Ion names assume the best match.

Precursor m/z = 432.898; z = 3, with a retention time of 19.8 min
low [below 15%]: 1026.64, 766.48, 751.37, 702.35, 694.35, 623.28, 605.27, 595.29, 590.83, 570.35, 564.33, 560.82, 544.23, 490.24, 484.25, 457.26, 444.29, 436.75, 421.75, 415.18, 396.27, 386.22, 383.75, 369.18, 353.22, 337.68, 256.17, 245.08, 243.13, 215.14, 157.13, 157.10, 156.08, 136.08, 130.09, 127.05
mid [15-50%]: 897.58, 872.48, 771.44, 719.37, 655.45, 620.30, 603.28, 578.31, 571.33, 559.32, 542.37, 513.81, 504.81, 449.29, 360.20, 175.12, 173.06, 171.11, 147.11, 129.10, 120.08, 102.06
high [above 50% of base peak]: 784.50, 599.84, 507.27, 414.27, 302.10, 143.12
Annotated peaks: 120.08: imm. F, 136.08: imm. Y, 175.12: y1+, 360.20: y3+, 490.24: y4-NH3+, 507.27: y4+, 578.31: y5+, 603.28: b5-NH3+, 620.30: b5+, 702.35: b6-NH3+, 719.37: b6+
Peptide: DKVYNVAFGQR
Certainty: 99%
Formula: C58H89N17O17 | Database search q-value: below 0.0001 | From protein: NAD-dependent epimerase/dehydratase family protein (DVU_0319, Q72F95) | Organism: Nitratidesulfovibrio vulgaris | Precursor neutral mass: 1295.672 Da | Stretches of unproven order: D1-N5, G9-Q10
Probably mixed in: VGDELEIKPGIK [z=3] - 147.11: y1+, 157.10: b2+, 414.27: y4+, 655.45: y6+, 784.50: y7+, 897.58: y8+

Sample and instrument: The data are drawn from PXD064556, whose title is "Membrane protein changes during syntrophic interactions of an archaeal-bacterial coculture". Organisms in this study: Nitratidesulfovibrio vulgaris str. Hildenborough and Methanococcus maripaludis S2. Sample details: material: whole cells; medium: CCMA medium, anaerobic, 37 °C; time: stationary phase. Digested with trypsin. Mass spectrometer: Orbitrap Exploris 480. Fragmentation method: HCD.